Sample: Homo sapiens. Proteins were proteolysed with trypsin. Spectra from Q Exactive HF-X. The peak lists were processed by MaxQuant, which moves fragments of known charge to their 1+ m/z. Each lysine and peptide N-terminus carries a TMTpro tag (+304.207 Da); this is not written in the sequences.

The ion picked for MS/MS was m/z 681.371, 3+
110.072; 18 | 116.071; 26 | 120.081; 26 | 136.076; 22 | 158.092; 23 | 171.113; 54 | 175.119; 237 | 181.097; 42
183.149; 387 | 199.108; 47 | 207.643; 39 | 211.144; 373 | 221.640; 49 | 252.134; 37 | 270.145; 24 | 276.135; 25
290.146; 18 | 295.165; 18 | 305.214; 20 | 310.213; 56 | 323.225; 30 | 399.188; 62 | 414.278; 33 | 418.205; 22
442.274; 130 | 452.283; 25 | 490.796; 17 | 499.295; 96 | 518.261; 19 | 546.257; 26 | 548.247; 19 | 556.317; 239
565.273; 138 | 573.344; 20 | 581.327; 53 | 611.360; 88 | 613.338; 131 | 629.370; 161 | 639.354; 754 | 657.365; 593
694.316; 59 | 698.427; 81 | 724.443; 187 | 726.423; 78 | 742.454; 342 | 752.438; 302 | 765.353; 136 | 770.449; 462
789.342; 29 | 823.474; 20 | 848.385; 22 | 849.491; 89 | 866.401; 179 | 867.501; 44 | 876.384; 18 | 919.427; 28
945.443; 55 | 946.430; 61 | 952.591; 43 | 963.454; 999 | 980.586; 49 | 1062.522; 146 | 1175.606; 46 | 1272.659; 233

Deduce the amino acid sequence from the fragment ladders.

Since the precursor at m/z 681.371 has charge 3+, its neutral mass is 2041.091 Da.

y series, C-terminal end first, starting from the mass of water plus a proton (19.018):
y1 175.119: +156.101 = R
y2 290.146: +115.027 = D
y3 418.205: +128.059 = Q
y4 565.273: +147.068 = F
y5 694.316: +129.043 = E
y6 765.353: +71.037 = A
y7 866.401: +101.048 = T
y8 963.454: +97.053 = P
y9 1062.522: +99.068 = V
y10 1175.606: +113.084 = L/I
y11 1272.659: +97.053 = P
From the last y ion up to MH+: 769.44 = residues not identified by this step

b ladder, read from the N-terminal end, beginning with a proton (1.007):
b1 442.274: +441.267 = H with the terminal +304.21
b2 499.295: +57.021 = G
b3 556.317: +57.022 = G
b4 657.365: +101.048 = T
b5 770.449: +113.084 = L/I
b6 867.501: +97.052 = P
b7 980.586: +113.085 = L/I

The spectrum is assigned to HGGTIPIVPTAEFQDR, calculated mass 2041.092 Da. The ladders do not distinguish L from I.

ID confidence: confident, 99%
Assigned peaks: 175.119 -> y1 +R, 290.146 -> y2 +D, 418.205 -> y3 +Q, 565.273 -> y4 +F, 694.316 -> y5 +E, 765.353 -> y6 +A, 866.401 -> y7 +T, 963.454 -> y8 +P, 1062.522 -> y9 +V, 1175.606 -> y10 +I, 1272.659 -> y11 +P, 442.274 -> b1 +H, 221.640 -> b1++, 499.295 -> b2 +G, 556.317 -> b3 +G, 657.365 -> b4 +T, 770.449 -> b5 +I, 867.501 -> b6 +P, 980.586 -> b7 +I, 490.796 -> b7++, 158.092 -> y1-NH3, 548.247 -> y4-NH3, 848.385 -> y7-H2O, 945.443 -> y8-H2O, 946.430 -> y8-NH3, 639.354 -> b4-H2O, 752.438 -> b5-H2O, 849.491 -> b6-H2O, 414.278 -> a1, 629.370 -> a4, 742.454 -> a5, 952.591 -> a7, 171.113 -> int. PT-CO, 181.097 -> int. PT-H2O, 183.149 -> int. IP-CO, 199.108 -> int. PT, 211.144 -> int. IP, 252.134 -> int. PTA-H2O, 270.145 -> int. PTA, 276.135 -> int. FQ, 310.213 -> int. PIV, 399.188 -> int. PTAE, 546.257 -> int. PTAEF, 110.072 -> immonium H, 120.081 -> immonium F, 305.214 -> intact tag